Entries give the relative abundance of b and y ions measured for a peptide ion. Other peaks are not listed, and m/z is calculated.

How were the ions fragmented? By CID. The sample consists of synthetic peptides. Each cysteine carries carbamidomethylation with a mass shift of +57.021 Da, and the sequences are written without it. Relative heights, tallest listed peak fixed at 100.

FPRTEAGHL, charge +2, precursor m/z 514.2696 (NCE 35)
(199.113 1%) "y4^2"
(245.128 1%) "b2"
(269.161 5%) "y2"
(314.158 1%) "y6^2"
(316.164 1%) "b5^2"
(326.182 3%) "y3"
(380.193 1%) "b7^2"
(392.209 4%) "y7^2"
(397.219 6%) "y4"
(401.230 2%) "b3"
(440.735 8%) "y8^2"
(448.722 100%) "b8^2"
(502.277 1%) "b4"
(526.262 1%) "y5"
(627.310 2%) "y6"
(631.320 9%) "b5"
(702.357 6%) "b6"
(759.378 22%) "b7"
(783.411 1%) "y7"
(880.464 1%) "y8"
(896.437 2%) "b8"

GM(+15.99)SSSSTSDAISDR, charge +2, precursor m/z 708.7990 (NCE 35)
(205.064 1%) "b2"
(292.096 3%) "b3"
(377.178 100%) "y3"
(379.128 6%) "b4"
(382.183 1%) "y7^2"
(432.707 1%) "y8^2"
(466.160 4%) "b5"
(476.223 3%) "y9^2"
(490.262 51%) "y4"
(519.739 5%) "y10^2"
(553.192 3%) "b6"
(561.299 27%) "y5"
(563.255 3%) "y11^2"
(606.771 25%) "y12^2"
(654.240 14%) "b7"
(676.326 70%) "y6"
(680.288 13%) "y13^2"
(741.272 2%) "b8"
(763.358 69%) "y7"
(856.299 13%) "b9"
(864.406 48%) "y8"
(927.336 9%) "b10"
(951.438 54%) "y9"
(1038.470 58%) "y10"
(1040.420 35%) "b11"
(1125.502 19%) "y11"
(1212.534 60%) "y12"
(1242.479 7%) "b13"

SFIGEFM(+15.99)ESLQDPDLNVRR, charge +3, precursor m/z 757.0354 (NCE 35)
(235.108 8%) "b2"
(329.211 3%) "y5^2"
(348.192 12%) "b3"
(405.213 4%) "b4"
(430.288 2%) "y3"
(435.251 23%) "y7^2"
(492.765 8%) "y8^2"
(534.256 10%) "b5"
(544.331 2%) "y4"
(556.794 8%) "y9^2"
(613.336 6%) "y10^2"
(656.852 13%) "y11^2"
(657.415 7%) "y5"
(721.373 27%) "y12^2"
(794.891 19%) "y13^2"
(828.360 3%) "b7"
(868.425 38%) "y14^2"
(869.495 21%) "y7"
(932.947 26%) "y15^2"
(957.402 5%) "b8"
(984.522 5%) "y8"
(1017.999 100%) "y17^2"
(1044.434 2%) "b9"
(1047.994 2%) "b18^2"
(1091.533 2%) "y18^2"
(1112.581 1%) "y9"
(1157.518 3%) "b10"
(1225.665 1%) "y10"
(1285.577 2%) "b11"
(1312.697 1%) "y11"
(1400.604 5%) "b12"

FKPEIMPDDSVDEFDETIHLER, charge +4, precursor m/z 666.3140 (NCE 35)
(209.126 1%) "y3^2"
(223.134 1%) "y5^3"
(256.817 1%) "y6^3"
(276.171 6%) "b2"
(277.656 3%) "y4^2"
(304.162 2%) "y2"
(308.179 2%) "b5^2"
(334.198 1%) "y5^2"
(338.173 1%) "y8^3"
(373.699 8%) "b6^2"
(384.722 1%) "y6^2"
(387.196 1%) "y9^3"
(417.246 2%) "y3"
(422.225 2%) "b7^2"
(430.210 1%) "y10^3"
(449.243 3%) "y7^2"
(468.553 5%) "y11^3"
(479.739 1%) "b8^2"
(501.576 5%) "y12^3"
(506.757 5%) "y8^2"
(530.586 4%) "y13^3"
(537.252 5%) "b9^2"
(554.305 3%) "y4"
(568.929 4%) "y14^3"
(580.291 21%) "y9^2"
(580.768 21%) "b10^2"
(607.271 5%) "y15^3"
(615.350 16%) "b5"
(630.302 18%) "b11^2"
(644.812 13%) "y10^2"
(683.302 23%) "y17^3"
(687.816 4%) "b12^2"
(702.326 89%) "y11^2"
(720.997 2%) "y18^3"
(746.391 43%) "b6"
(749.337 4%) "b19^3"
(751.860 21%) "y12^2"
(752.337 21%) "b13^2"
(768.436 2%) "y6"
(795.376 14%) "y13^2"
(796.362 42%) "y20^3"
(825.871 4%) "b14^2"
(830.046 2%) "b21^3"
(843.443 5%) "b7"
(852.889 12%) "y14^2"
(883.385 1%) "b15^2"
(897.479 2%) "y7"
(910.403 9%) "y15^2"
(947.906 2%) "b16^2"
(958.929 100%) "y16^2"
(998.430 1%) "b17^2"
(1012.506 1%) "y8"
(1073.497 2%) "b9"
(1080.991 1%) "y18^2"
(1123.502 1%) "b19^2"
(1145.513 1%) "y19^2"
(1160.529 3%) "b10"
(1180.044 1%) "b20^2"
(1259.598 1%) "b11"
(1288.617 1%) "y10"
(1403.644 1%) "y11"
(1502.712 1%) "y12"

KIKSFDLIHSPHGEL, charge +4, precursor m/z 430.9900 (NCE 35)
(124.099 1%) "b3^3"
(132.102 4%) "y1"
(153.109 1%) "b4^3"
(185.644 1%) "b3^2"
(202.132 1%) "b5^3"
(228.116 1%) "y4^2"
(229.160 1%) "b4^2"
(242.186 1%) "b2"
(261.145 1%) "y2"
(276.642 1%) "y5^2"
(278.169 1%) "b7^3"
(297.156 1%) "y8^3"
(302.694 1%) "b5^2"
(315.864 1%) "b8^3"
(318.166 1%) "y3"
(320.158 3%) "y6^2"
(334.850 1%) "y9^3"
(360.208 1%) "b6^2"
(361.550 9%) "b9^3"
(370.281 1%) "b3"
(373.193 1%) "y10^3"
(388.688 2%) "y7^2"
(390.561 4%) "b10^3"
(416.750 2%) "b7^2"
(422.216 100%) "y11^3"
(445.230 2%) "y8^2"
(451.226 1%) "y12^3"
(455.225 2%) "y4"
(457.313 1%) "b4"
(468.598 6%) "b12^3"
(473.292 2%) "b8^2"
(487.605 3%) "b13^3"
(493.925 2%) "y13^3"
(501.772 3%) "y9^2"
(530.619 52%) "b14^3"
(531.619 18%) "y14^3"
(541.821 4%) "b9^2"
(552.278 3%) "y5"
(559.285 4%) "y10^2"
(585.338 1%) "b10^2"
(604.382 1%) "b5"
(632.820 1%) "y11^2"
(633.864 1%) "b11^2"
(639.310 4%) "y6"
(676.336 3%) "y12^2"
(702.393 1%) "b12^2"
(719.409 1%) "b6"
(740.383 1%) "y13^2"
(776.369 1%) "y7"
(832.493 1%) "b7"
(889.453 1%) "y8"
(945.577 1%) "b8"
(1117.564 1%) "y10"

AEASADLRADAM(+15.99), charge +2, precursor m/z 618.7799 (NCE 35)
(201.087 18%) "b2"
(237.090 21%) "y2"
(272.124 16%) "b3"
(346.673 1%) "y6^2"
(352.117 8%) "y3"
(359.156 11%) "b4"
(404.187 1%) "y7^2"
(423.154 22%) "y4"
(430.193 15%) "b5"
(439.705 8%) "y8^2"
(443.225 2%) "b9^2"
(483.221 6%) "y9^2"
(500.738 5%) "b10^2"
(518.740 100%) "y10^2"
(536.257 16%) "b11^2"
(545.220 19%) "b6"
(579.255 62%) "y5"
(583.261 9%) "y11^2"
(658.304 15%) "b7"
(692.340 47%) "y6"
(807.367 95%) "y7"
(814.405 43%) "b8"
(878.404 51%) "y8"
(885.442 20%) "b9"
(965.436 57%) "y9"
(1000.469 51%) "b10"
(1036.473 43%) "y10"
(1071.506 59%) "b11"

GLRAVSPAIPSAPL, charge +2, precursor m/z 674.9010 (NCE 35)
(229.155 11%) "y2"
(300.192 2%) "y3"
(327.214 1%) "b3"
(341.206 1%) "b7^2"
(376.724 1%) "b8^2"
(387.224 1%) "y4"
(398.251 1%) "b4"
(433.266 1%) "b9^2"
(481.793 1%) "b10^2"
(484.277 80%) "y5"
(497.319 2%) "b5"
(525.309 1%) "b11^2"
(560.827 11%) "b12^2"
(584.352 3%) "b6"
(589.848 1%) "y12^2"
(597.361 1%) "y6"
(609.354 2%) "b13^2"
(646.390 1%) "y13^2"
(752.441 1%) "b8"
(765.451 4%) "y8"
(852.483 2%) "y9"
(865.525 100%) "b9"
(951.551 1%) "y10"
(962.578 1%) "b10"
(1022.588 1%) "y11"
(1049.610 1%) "b11"
(1120.647 22%) "b12"
(1178.689 1%) "y12"
(1217.700 1%) "b13"

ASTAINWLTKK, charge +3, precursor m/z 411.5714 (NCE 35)
(138.108 1%) "y2^2"
(147.113 1%) "y1"
(159.076 7%) "b2"
(260.124 1%) "b3"
(275.208 1%) "y2"
(331.161 1%) "b4"
(338.213 1%) "y5^2"
(376.255 2%) "y3"
(395.235 1%) "y6^2"
(444.245 1%) "b5"
(451.777 3%) "y7^2"
(487.295 12%) "y8^2"
(489.340 1%) "y4"
(537.819 100%) "y9^2"
(543.801 1%) "b10^2"
(558.288 1%) "b6"
(581.335 19%) "y10^2"
(675.419 1%) "y5"
(973.583 1%) "y8"

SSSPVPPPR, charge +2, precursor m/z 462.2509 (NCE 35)
(175.071 4%) "b2"
(175.119 4%) "y1"
(233.642 16%) "y4^2"
(262.103 3%) "b3"
(272.172 4%) "y2"
(283.176 1%) "y5^2"
(331.703 100%) "y6^2"
(359.156 2%) "b4"
(369.224 12%) "y3"
(375.219 63%) "y7^2"
(418.735 1%) "y8^2"
(458.225 1%) "b5"
(466.277 16%) "y4"
(555.277 3%) "b6"
(565.346 3%) "y5"
(652.330 1%) "b7"
(662.398 24%) "y6"
(749.383 4%) "b8"
(749.430 4%) "y7"

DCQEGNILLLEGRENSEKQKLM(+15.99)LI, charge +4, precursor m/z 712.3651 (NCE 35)
(245.186 2%) "y2"
(276.065 60%) "b2"
(297.189 1%) "y7^3"
(317.204 1%) "y5^2"
(340.204 3%) "y8^3"
(369.214 5%) "y9^3"
(381.233 3%) "y6^2"
(392.221 4%) "y3"
(404.123 20%) "b3"
(407.229 3%) "y10^3"
(445.281 8%) "y7^2"
(450.243 1%) "y11^3"
(502.277 2%) "y12^3"
(505.305 8%) "y4"
(521.284 7%) "y13^3"
(533.166 38%) "b4"
(553.318 6%) "y9^2"
(564.298 9%) "y14^3"
(601.993 17%) "y15^3"
(610.339 16%) "y10^2"
(633.400 13%) "y5"
(639.687 100%) "y16^3"
(674.861 21%) "y11^2"
(677.382 53%) "y17^3"
(696.000 14%) "b18^3"
(704.230 3%) "b6"
(738.687 4%) "b19^3"
(749.870 7%) "b13^2"
(761.459 10%) "y6"
(772.098 25%) "y20^3"
(781.385 32%) "b20^3"
(781.422 32%) "y13^2"
(814.391 11%) "b14^2"
(817.315 21%) "b7"
(819.080 10%) "b21^3"
(845.943 54%) "y14^2"
(868.091 10%) "b22^3"
(889.554 11%) "y7"
(902.485 24%) "y15^2"
(911.142 8%) "y23^3"
(914.928 80%) "b16^2"
(930.399 6%) "b8"
(959.027 46%) "y16^2"
(979.450 4%) "b17^2"
(1015.569 19%) "y17^2"
(1018.597 2%) "y8"
(1043.483 4%) "b9"
(1043.497 4%) "b18^2"
(1072.111 2%) "y18^2"
(1105.629 2%) "y9"
(1107.526 1%) "b19^2"
(1156.567 3%) "b10"
(1157.644 16%) "y20^2"
(1171.574 1%) "b20^2"
(1219.672 1%) "y10"
(1222.165 3%) "y21^2"
(1228.116 2%) "b21^2"
(1285.609 1%) "b11"
(1301.634 1%) "b22^2"
(1342.631 1%) "b12"
(1348.714 1%) "y11"
(1498.732 1%) "b13"
(1828.849 1%) "b16"